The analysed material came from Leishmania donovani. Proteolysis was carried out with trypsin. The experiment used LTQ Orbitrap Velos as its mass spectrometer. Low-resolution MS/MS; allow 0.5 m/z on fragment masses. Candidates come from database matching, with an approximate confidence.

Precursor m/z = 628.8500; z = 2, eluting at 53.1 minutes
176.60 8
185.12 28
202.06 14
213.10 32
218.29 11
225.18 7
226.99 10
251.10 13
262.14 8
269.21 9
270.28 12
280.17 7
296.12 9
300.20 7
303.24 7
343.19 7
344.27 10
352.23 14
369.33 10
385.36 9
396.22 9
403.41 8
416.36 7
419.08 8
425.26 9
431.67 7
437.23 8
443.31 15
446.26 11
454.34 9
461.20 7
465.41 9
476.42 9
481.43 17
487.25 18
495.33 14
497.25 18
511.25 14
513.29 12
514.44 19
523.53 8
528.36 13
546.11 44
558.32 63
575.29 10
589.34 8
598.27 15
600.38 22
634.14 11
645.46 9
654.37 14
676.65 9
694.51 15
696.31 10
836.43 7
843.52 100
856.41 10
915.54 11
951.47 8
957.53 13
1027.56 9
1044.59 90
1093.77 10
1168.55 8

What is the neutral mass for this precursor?
1255.685 Da [(m/z − 1.00728) × 2].

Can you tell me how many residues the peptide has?
Length: 12 residues.

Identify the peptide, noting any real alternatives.
VLSNPTVQAEAK (confident)

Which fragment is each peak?
185.12 a2; 213.10 b2; 218.29 y2; 300.20 b3; 396.22 b4-18; 511.25 b5; 528.36 y5-18; 546.11 y5; 645.46 y6; 694.51 b7-17; 843.52 y8; 957.53 y9; 1027.56 y10-17; 1044.59 y10

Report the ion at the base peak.
Ion y8 is the peak at m/z 843.52: the last 8 residues (PTVQAEAK), charge 1+.

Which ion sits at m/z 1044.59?
The ion at m/z 1044.59 is y10, corresponding to the last 10 residues (SNPTVQAEAK), charge 1+.